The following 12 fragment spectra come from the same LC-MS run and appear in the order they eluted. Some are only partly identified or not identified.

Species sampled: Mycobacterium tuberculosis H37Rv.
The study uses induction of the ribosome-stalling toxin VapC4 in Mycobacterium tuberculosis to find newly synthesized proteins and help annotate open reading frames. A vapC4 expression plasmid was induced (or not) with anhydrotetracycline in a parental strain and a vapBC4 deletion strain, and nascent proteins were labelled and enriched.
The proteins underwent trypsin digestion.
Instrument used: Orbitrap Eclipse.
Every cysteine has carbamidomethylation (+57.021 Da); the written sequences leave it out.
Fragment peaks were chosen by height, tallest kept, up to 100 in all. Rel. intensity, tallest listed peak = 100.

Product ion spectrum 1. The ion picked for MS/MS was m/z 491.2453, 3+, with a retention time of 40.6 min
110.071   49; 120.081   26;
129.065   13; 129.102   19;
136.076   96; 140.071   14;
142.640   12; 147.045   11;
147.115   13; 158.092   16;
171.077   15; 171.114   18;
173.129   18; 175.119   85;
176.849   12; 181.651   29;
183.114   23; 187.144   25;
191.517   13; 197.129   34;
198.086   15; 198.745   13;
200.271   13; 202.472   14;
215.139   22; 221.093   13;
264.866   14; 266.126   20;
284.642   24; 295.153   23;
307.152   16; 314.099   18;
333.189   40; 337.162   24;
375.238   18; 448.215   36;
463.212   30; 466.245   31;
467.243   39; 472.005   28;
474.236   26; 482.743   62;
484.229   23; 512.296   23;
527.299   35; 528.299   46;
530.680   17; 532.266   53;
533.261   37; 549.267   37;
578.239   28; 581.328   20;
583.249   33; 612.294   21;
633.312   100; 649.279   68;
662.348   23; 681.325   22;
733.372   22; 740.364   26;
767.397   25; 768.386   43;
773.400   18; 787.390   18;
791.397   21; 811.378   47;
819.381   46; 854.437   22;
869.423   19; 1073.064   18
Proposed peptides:
* AGHAFQQVTGYHR (confident)
Precursor mass error: +1.6 ppm | Share of listed intensity explained: 28% | Bond coverage: 8 of 12
Ion assignments: y1 = 175.119 | y4 = 532.266 | y5 = 633.312 | b2 = 129.065 | b3 = 266.126 | b4 = 337.162 | b5 = 484.229 | b6 = 612.294 | y1-NH3 = 158.092 | y2-NH3 = 295.153 | H immonium = 110.071 | F immonium = 120.081 | Y immonium = 136.076
Probable second peptide in the scan: HTGGTEVELTDTGR (3+, m/z 491.57): y3 = 333.189 | y4 = 448.215 | y5 = 549.267 | b6 = 583.249 | y6 = 662.348

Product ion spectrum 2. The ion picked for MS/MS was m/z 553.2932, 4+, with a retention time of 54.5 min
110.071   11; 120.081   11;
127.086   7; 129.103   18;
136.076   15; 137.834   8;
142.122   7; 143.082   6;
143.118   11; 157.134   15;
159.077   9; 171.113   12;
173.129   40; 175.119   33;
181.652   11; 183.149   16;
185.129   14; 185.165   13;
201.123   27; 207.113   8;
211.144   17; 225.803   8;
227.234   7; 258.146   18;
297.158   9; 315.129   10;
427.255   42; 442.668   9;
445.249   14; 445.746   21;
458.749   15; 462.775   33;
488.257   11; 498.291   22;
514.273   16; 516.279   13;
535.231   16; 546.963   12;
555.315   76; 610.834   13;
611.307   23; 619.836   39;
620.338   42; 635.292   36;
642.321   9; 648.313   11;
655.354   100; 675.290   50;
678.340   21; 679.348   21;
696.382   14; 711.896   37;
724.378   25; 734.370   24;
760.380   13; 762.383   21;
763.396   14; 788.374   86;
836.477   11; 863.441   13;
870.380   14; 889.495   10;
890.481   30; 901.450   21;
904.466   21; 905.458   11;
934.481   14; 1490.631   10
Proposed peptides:
* RM[Oxidation]QADGLIAENAAPAGTPVRR (fairly confident)
Precursor mass error: +2.3 ppm | Share of listed intensity explained: 53% | Bond coverage: 9 of 20
Ion assignments: y1 = 175.119 | y8++ = 427.255 | y9++ = 462.775 | y10++ = 498.291 | y11++ = 555.315 | y12++ = 619.836 | y13++ = 655.354 | y14++ = 711.896 | b6 = 675.290 | b7 = 788.374 | b8 = 901.450 | b20+++ = 679.348 | y8-NH3 = 836.477 | y12-H2O++ = 610.834 | b7-CH4SO = 724.378 | a7 = 760.380 | internal AA = 143.082 | internal GL-CO = 143.118 | internal IA-CO = 157.134 | internal GT = 159.077 | internal GL = 171.113 | internal IA = 185.129 | internal APAG = 297.158 | internal QAD = 315.129 | y12++ 13C = 620.338

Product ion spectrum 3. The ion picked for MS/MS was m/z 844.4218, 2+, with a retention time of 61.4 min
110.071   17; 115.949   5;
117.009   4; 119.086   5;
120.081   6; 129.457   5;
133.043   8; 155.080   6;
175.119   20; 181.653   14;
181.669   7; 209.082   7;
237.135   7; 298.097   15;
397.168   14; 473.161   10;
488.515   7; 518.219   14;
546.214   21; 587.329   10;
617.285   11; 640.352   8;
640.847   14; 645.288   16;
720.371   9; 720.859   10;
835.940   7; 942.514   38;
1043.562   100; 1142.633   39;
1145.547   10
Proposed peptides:
* TFCHVTGGGLAGNLQR (fairly confident)
Precursor mass error: +1.8 ppm | Share of listed intensity explained: 76% | Bond coverage: 7 of 15
Ion assignments: y1 = 175.119 | y5 = 587.329 | y10 = 942.514 | y11 = 1043.562 | y12 = 1142.633 | y13++ = 640.352 | y14++ = 720.371 | b4 = 546.214 | b5 = 645.288 | a4 = 518.219 | a5 = 617.285 | internal HV = 237.135 | internal CH = 298.097 | internal CHV = 397.168 | H immonium = 110.071 | F immonium = 120.081 | C(cam) immonium = 133.043

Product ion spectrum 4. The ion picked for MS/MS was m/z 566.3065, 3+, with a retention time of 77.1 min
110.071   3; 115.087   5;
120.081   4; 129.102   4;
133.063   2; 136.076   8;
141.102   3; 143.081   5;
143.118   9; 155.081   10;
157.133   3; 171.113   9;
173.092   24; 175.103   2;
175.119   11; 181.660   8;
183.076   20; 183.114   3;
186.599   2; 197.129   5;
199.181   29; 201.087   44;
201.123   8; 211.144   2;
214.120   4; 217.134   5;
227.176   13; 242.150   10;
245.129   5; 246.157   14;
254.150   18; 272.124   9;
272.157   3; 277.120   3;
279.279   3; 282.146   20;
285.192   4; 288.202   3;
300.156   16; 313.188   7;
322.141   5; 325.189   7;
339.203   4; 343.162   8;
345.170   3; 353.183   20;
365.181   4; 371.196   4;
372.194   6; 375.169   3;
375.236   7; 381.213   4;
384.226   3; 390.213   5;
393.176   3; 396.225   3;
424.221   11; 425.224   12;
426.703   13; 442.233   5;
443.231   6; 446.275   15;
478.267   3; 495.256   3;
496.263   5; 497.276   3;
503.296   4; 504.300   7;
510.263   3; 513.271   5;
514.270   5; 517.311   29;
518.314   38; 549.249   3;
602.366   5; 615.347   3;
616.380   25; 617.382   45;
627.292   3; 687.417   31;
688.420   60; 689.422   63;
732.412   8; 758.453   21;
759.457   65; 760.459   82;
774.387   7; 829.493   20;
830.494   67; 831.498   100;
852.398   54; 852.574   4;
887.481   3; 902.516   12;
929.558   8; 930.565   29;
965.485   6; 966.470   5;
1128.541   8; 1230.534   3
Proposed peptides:
* LIIASAYLPQHEDAR (fairly confident)
Precursor mass error: +1.9 ppm | Share of listed intensity explained: 12% | Bond coverage: 7 of 14
Ion assignments: y1 = 175.119 | y2 = 246.157 | y5 = 627.292 | y7 = 852.398 | y7++ = 426.703 | y8 = 965.485 | y9 = 1128.541 | b2 = 227.176 | a2 = 199.181 | H immonium = 110.071 | Y immonium = 136.076
Probable second peptide in the scan: EAVAAAVAASLR (2+, m/z 564.82): b2 = 201.087 | y2 = 288.202 | b3 = 300.156 | b4 = 371.196 | y3 = 375.236 | b5 = 442.233 | y4 = 446.275 | b6 = 513.271 | y5 = 517.311 | y6 = 616.380 | y7 = 687.417 | y8 = 758.453 | y9 = 829.493

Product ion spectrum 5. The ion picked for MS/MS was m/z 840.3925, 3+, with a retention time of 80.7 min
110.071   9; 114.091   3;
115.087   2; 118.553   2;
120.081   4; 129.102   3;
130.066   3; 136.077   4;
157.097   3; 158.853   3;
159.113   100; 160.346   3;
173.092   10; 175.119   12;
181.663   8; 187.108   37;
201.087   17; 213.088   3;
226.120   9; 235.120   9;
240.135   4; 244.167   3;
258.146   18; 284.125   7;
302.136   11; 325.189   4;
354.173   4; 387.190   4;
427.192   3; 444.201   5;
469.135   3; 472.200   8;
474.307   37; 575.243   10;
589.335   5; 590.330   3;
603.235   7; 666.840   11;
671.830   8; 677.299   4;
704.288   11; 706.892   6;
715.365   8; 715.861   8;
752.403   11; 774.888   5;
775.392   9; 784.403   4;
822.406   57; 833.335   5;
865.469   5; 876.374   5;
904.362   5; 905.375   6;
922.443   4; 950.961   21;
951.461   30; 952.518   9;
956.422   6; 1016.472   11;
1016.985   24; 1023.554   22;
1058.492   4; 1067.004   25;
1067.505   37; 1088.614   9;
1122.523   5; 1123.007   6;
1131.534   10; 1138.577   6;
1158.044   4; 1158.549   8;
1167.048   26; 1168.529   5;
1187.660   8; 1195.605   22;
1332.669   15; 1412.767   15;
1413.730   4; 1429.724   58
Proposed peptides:
* SVAETMGNYHPHGDASIYDSLVR (confident)
Precursor mass error: +0.4 ppm | Share of listed intensity explained: 71% | Bond coverage: 17 of 22
Ion assignments: y1 = 175.119 | y4 = 474.307 | y5 = 589.335 | y6 = 752.403 | y7 = 865.469 | y8 = 952.518 | y9 = 1023.554 | y10 = 1138.577 | y11 = 1195.605 | y12 = 1332.669 | y12++ = 666.840 | y13 = 1429.724 | y13++ = 715.365 | y16++ = 922.443 | y17++ = 950.961 | y18++ = 1016.472 | y19++ = 1067.004 | y20++ = 1131.534 | y21++ = 1167.048 | b2 = 187.108 | b3 = 258.146 | b4 = 387.190 | y14-H2O++ = 774.888 | y14-NH3++ = 775.392 | y19-NH3++ = 1058.492 | y20-H2O++ = 1122.523 | y20-NH3++ = 1123.007 | y21-H2O++ = 1158.044 | y21-NH3++ = 1158.549 | b3-H2O = 240.135 | a2 = 159.113 | internal AE-CO = 173.092 | internal AE = 201.087 | internal HP = 235.120 | internal AET-H2O = 284.125 | internal AET = 302.136 | internal GNYH = 472.200 | H immonium = 110.071 | Y immonium = 136.077 | y13++ 13C = 715.861 | y17++ 13C = 951.461 | y19++ 13C = 1067.505

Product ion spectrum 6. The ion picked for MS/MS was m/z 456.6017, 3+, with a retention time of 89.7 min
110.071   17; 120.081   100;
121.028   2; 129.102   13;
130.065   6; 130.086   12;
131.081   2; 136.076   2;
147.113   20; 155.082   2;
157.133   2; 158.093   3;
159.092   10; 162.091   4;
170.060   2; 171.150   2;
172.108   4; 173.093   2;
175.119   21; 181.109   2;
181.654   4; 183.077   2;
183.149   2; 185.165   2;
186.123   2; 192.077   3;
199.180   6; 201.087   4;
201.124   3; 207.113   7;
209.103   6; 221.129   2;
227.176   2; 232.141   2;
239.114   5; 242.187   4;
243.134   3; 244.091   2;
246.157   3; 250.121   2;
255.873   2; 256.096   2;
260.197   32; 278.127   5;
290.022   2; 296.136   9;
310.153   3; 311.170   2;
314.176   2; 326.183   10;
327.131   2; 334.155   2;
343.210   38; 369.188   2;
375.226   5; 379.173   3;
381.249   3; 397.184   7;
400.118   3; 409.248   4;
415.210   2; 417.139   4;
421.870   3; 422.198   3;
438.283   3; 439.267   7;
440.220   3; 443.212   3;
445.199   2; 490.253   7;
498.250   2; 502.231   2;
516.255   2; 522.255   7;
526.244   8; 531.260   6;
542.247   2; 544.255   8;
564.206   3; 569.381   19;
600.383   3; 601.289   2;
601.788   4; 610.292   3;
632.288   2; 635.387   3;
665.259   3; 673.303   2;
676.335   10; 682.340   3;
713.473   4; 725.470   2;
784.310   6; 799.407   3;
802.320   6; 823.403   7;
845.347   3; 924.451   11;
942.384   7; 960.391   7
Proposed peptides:
* EALIESGVLIPAR (confident)
Precursor mass error: +0.9 ppm | Share of listed intensity explained: 20% | Bond coverage: 7 of 12
Ion assignments: y1 = 175.119 | y2 = 246.157 | y3 = 343.210 | y3++ = 172.108 | y5 = 569.381 | y7 = 725.470 | b2 = 201.087 | b3 = 314.176 | y1-NH3 = 158.093 | y3-NH3 = 326.183 | y4-H2O = 438.283 | y4-NH3 = 439.267 | b2-H2O = 183.077 | b4-H2O = 409.248 | b7-H2O = 682.340 | a2 = 173.093
Probable second peptide in the scan: FSAHTFWDDIK (3+, m/z 456.22): y1 = 147.113 | y2 = 260.197 | y3 = 375.226 | y4 = 490.253 | b5 = 544.255 | y5 = 676.335 | y6 = 823.403 | y7 = 924.451

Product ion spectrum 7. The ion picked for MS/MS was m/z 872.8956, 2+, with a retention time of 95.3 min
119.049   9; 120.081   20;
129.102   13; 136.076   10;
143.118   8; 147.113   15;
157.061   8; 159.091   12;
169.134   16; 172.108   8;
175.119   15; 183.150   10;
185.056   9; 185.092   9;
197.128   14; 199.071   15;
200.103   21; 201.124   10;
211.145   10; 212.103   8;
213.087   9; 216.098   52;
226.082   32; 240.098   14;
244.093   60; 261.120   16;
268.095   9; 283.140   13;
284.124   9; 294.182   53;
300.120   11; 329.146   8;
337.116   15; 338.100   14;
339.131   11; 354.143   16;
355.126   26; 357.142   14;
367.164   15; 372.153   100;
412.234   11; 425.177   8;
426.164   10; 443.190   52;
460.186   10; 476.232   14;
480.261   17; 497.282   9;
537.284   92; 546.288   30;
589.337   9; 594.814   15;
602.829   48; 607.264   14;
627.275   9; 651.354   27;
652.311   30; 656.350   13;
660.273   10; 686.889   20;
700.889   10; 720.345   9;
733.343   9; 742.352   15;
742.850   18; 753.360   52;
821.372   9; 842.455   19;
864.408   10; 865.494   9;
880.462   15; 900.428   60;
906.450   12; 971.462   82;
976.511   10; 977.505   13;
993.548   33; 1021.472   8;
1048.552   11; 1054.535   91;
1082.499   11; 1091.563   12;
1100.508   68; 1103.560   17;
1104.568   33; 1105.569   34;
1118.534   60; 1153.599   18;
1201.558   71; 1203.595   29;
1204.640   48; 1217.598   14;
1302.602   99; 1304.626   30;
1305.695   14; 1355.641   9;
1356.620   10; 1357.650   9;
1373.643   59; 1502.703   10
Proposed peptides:
* NEQATTEAFTDGWFK (confident)
Precursor mass error: +1.5 ppm | Share of listed intensity explained: 52% | Bond coverage: 13 of 14
Ion assignments: y1 = 147.113 | y2 = 294.182 | y3 = 480.261 | y4 = 537.284 | y5 = 652.311 | y6 = 753.360 | y7 = 900.428 | y8 = 971.462 | y9 = 1100.508 | y10 = 1201.558 | y11 = 1302.602 | y12 = 1373.643 | b2 = 244.093 | b3 = 372.153 | b4 = 443.190 | y1-H2O = 129.102 | y9-H2O = 1082.499 | y12-H2O = 1355.641 | y12-NH3 = 1356.620 | y13-H2O++ = 742.352 | b2-H2O = 226.082 | b3-H2O = 354.143 | b3-NH3 = 355.126 | b4-H2O = 425.177 | b4-NH3 = 426.164 | b6-H2O = 627.275 | a2 = 216.098 | internal QA-CO = 172.108 | internal QA = 200.103 | internal EQA = 329.146 | internal TDGW = 460.186 | F immonium = 120.081 | W immonium = 159.091 | y13-H2O++ 13C = 742.850

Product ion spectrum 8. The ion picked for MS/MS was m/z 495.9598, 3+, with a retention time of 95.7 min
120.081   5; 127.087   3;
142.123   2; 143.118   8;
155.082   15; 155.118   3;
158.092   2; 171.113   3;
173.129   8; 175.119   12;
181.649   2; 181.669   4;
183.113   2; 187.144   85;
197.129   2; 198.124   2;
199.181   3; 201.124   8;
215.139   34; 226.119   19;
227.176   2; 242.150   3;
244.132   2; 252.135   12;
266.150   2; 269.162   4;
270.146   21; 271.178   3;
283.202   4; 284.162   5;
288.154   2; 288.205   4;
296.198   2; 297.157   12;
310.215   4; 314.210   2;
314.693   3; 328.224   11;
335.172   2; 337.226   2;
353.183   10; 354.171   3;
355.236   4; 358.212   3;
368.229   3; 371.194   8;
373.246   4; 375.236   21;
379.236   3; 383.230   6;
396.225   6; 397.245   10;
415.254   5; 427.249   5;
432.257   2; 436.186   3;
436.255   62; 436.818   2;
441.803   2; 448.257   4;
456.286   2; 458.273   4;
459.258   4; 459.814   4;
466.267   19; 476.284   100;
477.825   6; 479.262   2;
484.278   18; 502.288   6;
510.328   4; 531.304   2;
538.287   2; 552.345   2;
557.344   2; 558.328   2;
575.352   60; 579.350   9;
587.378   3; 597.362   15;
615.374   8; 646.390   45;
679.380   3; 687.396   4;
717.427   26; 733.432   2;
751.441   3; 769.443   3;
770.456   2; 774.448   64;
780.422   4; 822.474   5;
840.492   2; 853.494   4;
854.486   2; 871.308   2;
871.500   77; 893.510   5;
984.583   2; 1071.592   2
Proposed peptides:
* TLLSSIPGAAVTSIR (confident)
Precursor mass error: +0.9 ppm | Share of listed intensity explained: 83% | Bond coverage: 13 of 14
Ion assignments: y1 = 175.119 | y2 = 288.205 | y3 = 375.236 | y4 = 476.284 | y5 = 575.352 | y6 = 646.390 | y7 = 717.427 | y8 = 774.448 | y9 = 871.500 | y9++ = 436.255 | y10 = 984.583 | b2 = 215.139 | b3 = 328.224 | b4 = 415.254 | b5 = 502.288 | b6 = 615.374 | b8 = 769.443 | b9 = 840.492 | y1-NH3 = 158.092 | y2-NH3 = 271.178 | y3-NH3 = 358.212 | y4-H2O = 458.273 | y4-NH3 = 459.258 | y5-H2O = 557.344 | y5-NH3 = 558.328 | y6-H2O++ = 314.693 | y9-H2O = 853.494 | y9-H2O++ = 427.249 | b2-H2O = 197.129 | b3-H2O = 310.215 | b4-H2O = 397.245 | b5-H2O = 484.278 | b6-H2O = 597.362 | b8-H2O = 751.441 | b9-H2O = 822.474 | b10-H2O = 893.510 | a2 = 187.144 | a6 = 587.378 | internal PG-CO = 127.087 | internal AV-CO = 143.118 | internal PG = 155.082 | internal AV = 171.113 | internal LS-CO = 173.129 | internal LS-H2O = 183.113 | internal LL-CO = 199.181 | internal LS = 201.124 | internal PGA = 226.119 | internal LL = 227.176 | internal AAV = 242.150 | internal LSS-H2O = 270.146 | internal LSS = 288.154 | internal LLS-H2O = 296.198 | internal PGAA = 297.157 | internal LLS = 314.210 | internal PGAAV = 396.225

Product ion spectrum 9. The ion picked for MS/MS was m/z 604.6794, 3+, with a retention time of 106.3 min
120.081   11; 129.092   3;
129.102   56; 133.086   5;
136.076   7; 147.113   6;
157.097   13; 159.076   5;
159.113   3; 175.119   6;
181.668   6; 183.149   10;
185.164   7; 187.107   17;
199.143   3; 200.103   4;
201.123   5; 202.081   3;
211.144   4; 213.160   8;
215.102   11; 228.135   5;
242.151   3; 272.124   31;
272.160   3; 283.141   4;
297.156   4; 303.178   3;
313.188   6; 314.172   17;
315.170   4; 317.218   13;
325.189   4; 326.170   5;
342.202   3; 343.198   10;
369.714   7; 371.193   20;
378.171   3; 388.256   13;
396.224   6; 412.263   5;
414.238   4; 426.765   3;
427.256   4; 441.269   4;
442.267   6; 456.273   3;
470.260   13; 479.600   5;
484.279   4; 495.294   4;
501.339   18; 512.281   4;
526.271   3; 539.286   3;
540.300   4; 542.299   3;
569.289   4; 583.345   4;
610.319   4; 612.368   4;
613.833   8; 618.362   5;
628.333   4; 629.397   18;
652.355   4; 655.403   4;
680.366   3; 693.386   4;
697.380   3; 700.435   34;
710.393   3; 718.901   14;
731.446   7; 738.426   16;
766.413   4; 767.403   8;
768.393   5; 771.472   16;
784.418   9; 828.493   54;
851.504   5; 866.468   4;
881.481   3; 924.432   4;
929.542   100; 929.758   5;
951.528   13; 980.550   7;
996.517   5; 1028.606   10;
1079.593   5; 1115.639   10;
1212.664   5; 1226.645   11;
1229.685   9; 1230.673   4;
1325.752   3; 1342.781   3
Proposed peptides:
* GVDVVLNSVTGAAQLAGLK (confident)
Precursor mass error: +0.6 ppm | Share of listed intensity explained: 67% | Bond coverage: 16 of 18
Ion assignments: y1 = 147.113 | y3 = 317.218 | y3++ = 159.113 | y4 = 388.256 | y5 = 501.339 | y6 = 629.397 | y7 = 700.435 | y8 = 771.472 | y9 = 828.493 | y10 = 929.542 | y11 = 1028.606 | y12 = 1115.639 | y13 = 1229.685 | y14 = 1342.781 | b2 = 157.097 | b3 = 272.124 | b4 = 371.193 | b5 = 470.260 | b6 = 583.345 | b8 = 784.418 | y6-NH3 = 612.368 | y10-H2O++ = 456.273 | y13-NH3 = 1212.664 | y14-NH3 = 1325.752 | b7-NH3 = 680.366 | b8-H2O = 766.413 | b9-NH3 = 866.468 | a2 = 129.102 | a4 = 343.198 | a5 = 442.267 | internal TG = 159.076 | internal VL-CO = 185.164 | internal SV = 187.107 | internal VV = 199.143 | internal AQ = 200.103 | internal VT = 201.123 | internal NS = 202.081 | internal VL = 213.160 | internal VD = 215.102 | internal LN = 228.135 | internal QL = 242.151 | internal AQL = 313.188 | internal VDV = 314.172 | internal VLNS = 414.238 | internal DVVL = 427.256

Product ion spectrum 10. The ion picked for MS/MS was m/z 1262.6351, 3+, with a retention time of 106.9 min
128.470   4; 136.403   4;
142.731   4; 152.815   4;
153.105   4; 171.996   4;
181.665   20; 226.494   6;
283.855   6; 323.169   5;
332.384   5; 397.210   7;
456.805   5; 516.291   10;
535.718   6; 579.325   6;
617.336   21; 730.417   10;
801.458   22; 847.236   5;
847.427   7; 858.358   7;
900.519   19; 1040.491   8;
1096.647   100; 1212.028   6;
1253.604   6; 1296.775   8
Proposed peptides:
* VGVCM[Oxidation]ATSGPGATNLVTPLADAQM[Oxidation]DSIPVVAITGQVGR (tentative)
Ion assignments: y5 = 516.291 | y6 = 617.336 | y7 = 730.417 | y8 = 801.458 | y9 = 900.519 | y11 = 1096.647 | y13 = 1296.775 | internal PLAD = 397.210

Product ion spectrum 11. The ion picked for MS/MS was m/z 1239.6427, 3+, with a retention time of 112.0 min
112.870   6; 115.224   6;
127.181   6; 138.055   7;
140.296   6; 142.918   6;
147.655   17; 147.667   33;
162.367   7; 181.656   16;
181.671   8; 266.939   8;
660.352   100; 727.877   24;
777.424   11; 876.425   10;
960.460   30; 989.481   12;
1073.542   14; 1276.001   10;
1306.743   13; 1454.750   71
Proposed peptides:
* AM[Oxidation]TSAGLIDIAPHQISSVAANVVPGLNLGAGDPMSGLR (tentative)
Ion assignments: y6 = 660.352 | y10 = 960.460 | y11 = 1073.542 | y15 = 1454.750 | y15++ = 727.877 | b9 = 876.425

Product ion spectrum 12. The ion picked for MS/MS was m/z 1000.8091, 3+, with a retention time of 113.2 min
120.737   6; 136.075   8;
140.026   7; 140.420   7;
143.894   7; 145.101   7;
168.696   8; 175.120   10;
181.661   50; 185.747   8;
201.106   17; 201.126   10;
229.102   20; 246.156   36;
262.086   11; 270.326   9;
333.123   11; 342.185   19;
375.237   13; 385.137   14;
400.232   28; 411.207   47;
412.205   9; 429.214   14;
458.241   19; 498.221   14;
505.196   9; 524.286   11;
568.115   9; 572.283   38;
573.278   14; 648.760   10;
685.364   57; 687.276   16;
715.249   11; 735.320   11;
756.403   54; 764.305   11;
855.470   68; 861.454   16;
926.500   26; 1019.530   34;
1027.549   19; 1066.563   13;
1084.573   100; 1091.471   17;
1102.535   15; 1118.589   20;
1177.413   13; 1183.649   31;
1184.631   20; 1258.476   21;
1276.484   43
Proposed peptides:
* CTAYSDSYNDVPMLSLVGTAVAINPDAR (confident)
Precursor mass error: +1.7 ppm | Share of listed intensity explained: 59% | Bond coverage: 15 of 27
Ion assignments: y1 = 175.120 | y2 = 246.156 | y4 = 458.241 | y5 = 572.283 | y6 = 685.364 | y7 = 756.403 | y8 = 855.470 | y9 = 926.500 | y10 = 1027.549 | y11 = 1084.573 | y12 = 1183.649 | b2 = 262.086 | b3 = 333.123 | b10 = 1177.413 | b11 = 1276.484 | y11-H2O = 1066.563 | b11-H2O = 1258.476 | internal PM-CO = 201.106 | internal LS = 201.126 | internal PM = 229.102 | internal PML = 342.185 | internal PMLS = 429.214 | Y immonium = 136.075